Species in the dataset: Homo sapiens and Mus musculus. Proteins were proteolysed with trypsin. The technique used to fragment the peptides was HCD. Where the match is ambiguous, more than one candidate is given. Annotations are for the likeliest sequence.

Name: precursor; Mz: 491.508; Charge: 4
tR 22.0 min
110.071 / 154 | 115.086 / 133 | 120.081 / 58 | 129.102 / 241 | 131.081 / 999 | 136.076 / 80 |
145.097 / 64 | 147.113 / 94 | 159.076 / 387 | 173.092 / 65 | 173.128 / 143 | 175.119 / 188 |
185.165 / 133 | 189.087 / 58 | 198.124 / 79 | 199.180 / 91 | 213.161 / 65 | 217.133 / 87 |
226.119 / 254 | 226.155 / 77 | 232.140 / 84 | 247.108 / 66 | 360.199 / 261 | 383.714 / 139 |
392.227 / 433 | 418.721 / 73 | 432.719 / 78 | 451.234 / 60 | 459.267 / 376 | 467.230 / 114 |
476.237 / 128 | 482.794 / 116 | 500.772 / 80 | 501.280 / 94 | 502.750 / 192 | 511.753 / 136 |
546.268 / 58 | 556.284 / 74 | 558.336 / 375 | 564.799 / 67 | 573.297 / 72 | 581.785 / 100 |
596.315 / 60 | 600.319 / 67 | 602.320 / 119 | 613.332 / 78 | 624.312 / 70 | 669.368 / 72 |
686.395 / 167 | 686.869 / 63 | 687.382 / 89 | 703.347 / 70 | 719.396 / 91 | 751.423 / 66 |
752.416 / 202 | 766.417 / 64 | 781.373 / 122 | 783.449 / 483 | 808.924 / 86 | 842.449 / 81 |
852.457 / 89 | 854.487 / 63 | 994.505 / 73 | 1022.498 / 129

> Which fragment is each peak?
110.07	imm. H
131.08	a(2)
145.10	internal-AT-CO
159.08	b(2)
173.09	internal-AT
175.12	y(1)
189.09	internal-TS
198.12	internal-PQ-CO
226.12	internal-PQ
232.14	y(2)
360.20	y(3)
383.71	y(7)-NH3^2
392.23	y(7)^2
459.27	y(4)
501.28	y(14)^3
502.75	b(10)-H2O^2
511.75	b(10)^2
546.27	b(11)-H2O^2
558.34	y(5)
581.79	b(12)-H2O^2
602.32	y(17)^3
669.37	y(6)-NH3
686.40	y(6)
703.35	b(14)^2
751.42	y(14)^2
766.42	y(7)-NH3
783.45	y(7)
808.92	y(15)^2
852.46	y(16)^2
854.49	y(8)
994.51	a(10)
1022.50	b(10)

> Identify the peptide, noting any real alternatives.
SATSDIRPGHSAPQVVQGR (prob. 0.99)

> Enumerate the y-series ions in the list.
y1, y2, y3, y4, y5, y6, y7, y8, y14, y15, y16 and y17.

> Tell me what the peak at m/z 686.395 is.
The ion y(6) accounts for m/z 686.395: the last 6 residues (QVVQGR), charge 1+.

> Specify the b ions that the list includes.
b2, b10 and b14.